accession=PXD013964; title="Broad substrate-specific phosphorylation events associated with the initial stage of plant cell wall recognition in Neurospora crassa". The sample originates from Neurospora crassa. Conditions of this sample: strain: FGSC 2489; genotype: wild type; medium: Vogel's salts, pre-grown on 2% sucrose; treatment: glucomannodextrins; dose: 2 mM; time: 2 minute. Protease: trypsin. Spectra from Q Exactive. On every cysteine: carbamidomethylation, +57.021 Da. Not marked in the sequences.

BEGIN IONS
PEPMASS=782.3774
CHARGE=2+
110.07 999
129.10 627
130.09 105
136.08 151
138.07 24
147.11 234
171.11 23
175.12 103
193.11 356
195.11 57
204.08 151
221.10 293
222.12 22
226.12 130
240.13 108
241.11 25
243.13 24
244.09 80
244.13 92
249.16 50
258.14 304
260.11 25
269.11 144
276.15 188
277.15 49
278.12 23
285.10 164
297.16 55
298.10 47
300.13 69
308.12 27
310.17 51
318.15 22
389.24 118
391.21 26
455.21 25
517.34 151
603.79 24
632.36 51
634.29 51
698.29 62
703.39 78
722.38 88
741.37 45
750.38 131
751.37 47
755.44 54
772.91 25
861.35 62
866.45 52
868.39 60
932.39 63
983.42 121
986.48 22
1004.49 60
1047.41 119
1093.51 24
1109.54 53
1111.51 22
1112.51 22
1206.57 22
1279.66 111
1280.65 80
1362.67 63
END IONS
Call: HM(ox)GLNEYADKIEK (confidence 99%)
Chemical formula: C67H106N18O23S
Calculated mass: 1562.7399 Da
Precursor error: +0.2 ppm
Share of listed intensity explained: 70%
Source protein: Isocitrate dehydrogenase [NAD] subunit 2, mitochondrial (tca-4, Q7S9K8)
Location: 334-346
Taxon: Neurospora crassa
Observed mass: 1562.740 Da
Order not shown by the fragments: H1-M2, G3-L4, N5-E6
Identified fragments: 110.07 immonium H, 129.10 y1-H2O, 258.14 y2-H2O, 221.10 b2-CH4SO, 147.11 y1, 276.15 y2, 285.10 b2, 136.08 immonium Y, 517.34 y4, 750.38 precursor-CH4SO++, 983.42 b9-CH4SO, 1047.41 b9, 389.24 y3, 1279.66 y11, 130.09 y1-NH3, 244.13 int DK, 244.09 int NE, 703.39 y6, 932.39 b8, 861.35 b7, 698.29 b6, 868.39 b8-CH4SO, 1109.54 y9, 866.45 y7, 634.29 b6-CH4SO, 632.36 y5, 391.21 b4-CH4SO, 455.21 b4, 243.13 int IE, 171.11 int GL, 278.12 b3-CH4SO, 1112.51 b10-CH4SO M+1, 1111.51 b10-CH4SO, 318.15 int M(ox)GL